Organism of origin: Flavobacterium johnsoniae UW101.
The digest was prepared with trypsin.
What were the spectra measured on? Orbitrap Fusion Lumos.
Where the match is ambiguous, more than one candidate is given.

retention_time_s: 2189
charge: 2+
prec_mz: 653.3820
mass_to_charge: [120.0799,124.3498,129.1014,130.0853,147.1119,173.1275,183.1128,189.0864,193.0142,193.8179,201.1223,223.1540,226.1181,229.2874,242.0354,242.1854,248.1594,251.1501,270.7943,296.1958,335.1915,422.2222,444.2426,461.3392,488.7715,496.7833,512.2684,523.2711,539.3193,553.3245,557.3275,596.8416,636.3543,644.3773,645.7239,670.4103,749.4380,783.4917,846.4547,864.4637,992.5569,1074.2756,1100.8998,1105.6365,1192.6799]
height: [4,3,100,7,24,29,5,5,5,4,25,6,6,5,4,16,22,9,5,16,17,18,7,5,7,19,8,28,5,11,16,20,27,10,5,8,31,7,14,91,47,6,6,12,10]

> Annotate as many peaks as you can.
[(147.1119, "y1"), (248.1594, "y2"), (335.1915, "y3"), (422.2222, "y4"), (523.2711, "y5"), (636.3543, "y6"), (749.4380, "y7"), (864.4637, "y8"), (992.5569, "y9"), (496.7833, "y9^2"), (1105.6365, "y10"), (553.3245, "y10^2"), (1192.6799, "y11"), (596.8416, "y11^2"), (201.1223, "b2"), (557.3275, "b5"), (670.4103, "b6"), (783.4917, "b7"), (129.1014, "y1-H2O"), (130.0853, "y1-NH3"), (846.4547, "y8-H2O"), (183.1128, "b2-H2O"), (296.1958, "b3-H2O"), (539.3193, "b5-H2O"), (173.1275, "a2"), (644.3773, "precursor-H2O^2"), (189.0864, "int TS"), (242.1854, "int LK"), (444.2426, "int SLKD")]

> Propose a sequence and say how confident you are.
LSLKDLLTSSTK (confidence 99%)

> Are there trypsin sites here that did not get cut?
1 found, after K4.

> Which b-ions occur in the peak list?
b2, b5, b6 and b7.